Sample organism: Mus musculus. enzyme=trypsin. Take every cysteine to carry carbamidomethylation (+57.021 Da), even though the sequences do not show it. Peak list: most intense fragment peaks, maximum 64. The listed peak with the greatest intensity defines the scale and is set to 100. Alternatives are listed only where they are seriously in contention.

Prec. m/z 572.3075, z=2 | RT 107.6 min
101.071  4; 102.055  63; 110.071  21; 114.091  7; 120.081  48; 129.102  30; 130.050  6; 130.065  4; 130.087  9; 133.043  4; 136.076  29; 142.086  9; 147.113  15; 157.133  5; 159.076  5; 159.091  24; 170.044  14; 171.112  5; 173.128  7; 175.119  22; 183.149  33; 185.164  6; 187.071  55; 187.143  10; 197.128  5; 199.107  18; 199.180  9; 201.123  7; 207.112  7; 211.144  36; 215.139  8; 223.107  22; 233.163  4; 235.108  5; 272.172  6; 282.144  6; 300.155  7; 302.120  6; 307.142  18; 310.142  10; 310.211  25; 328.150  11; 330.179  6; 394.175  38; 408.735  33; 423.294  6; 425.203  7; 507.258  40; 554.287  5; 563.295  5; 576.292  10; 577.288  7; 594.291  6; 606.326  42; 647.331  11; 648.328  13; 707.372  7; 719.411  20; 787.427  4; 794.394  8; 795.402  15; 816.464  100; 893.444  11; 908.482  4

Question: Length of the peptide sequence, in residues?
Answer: 10 residues long.

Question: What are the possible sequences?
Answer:
* [Formyl]-IGEPLVLSCK (85%)
* anything else (15%)

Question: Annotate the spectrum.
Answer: 102.06 imm. E, 114.09 a1, 129.10 y1-H2O, 130.09 y1-NH3, 133.04 imm. C(cam), 142.09 b1, 147.11 y1, 171.11 a2, 199.11 b2, 300.16 a3, 307.14 y2, 310.14 b3-H2O, 310.21 int(PLV), 328.15 b3, 394.18 y3, 408.74 y7++, 423.29 int(PLVL), 425.20 b4, 507.26 y4, 606.33 y5, 719.41 y6, 816.46 y7

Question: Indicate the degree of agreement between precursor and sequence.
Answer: Computed m/z 572.3075, giving -0.1 ppm error.

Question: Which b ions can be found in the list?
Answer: b1, b2, b3 and b4.

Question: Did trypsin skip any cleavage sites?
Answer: No site was missed.

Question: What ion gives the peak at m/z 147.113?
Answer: That's y1 at m/z 147.113, in other words the last residue (K), charge 1+.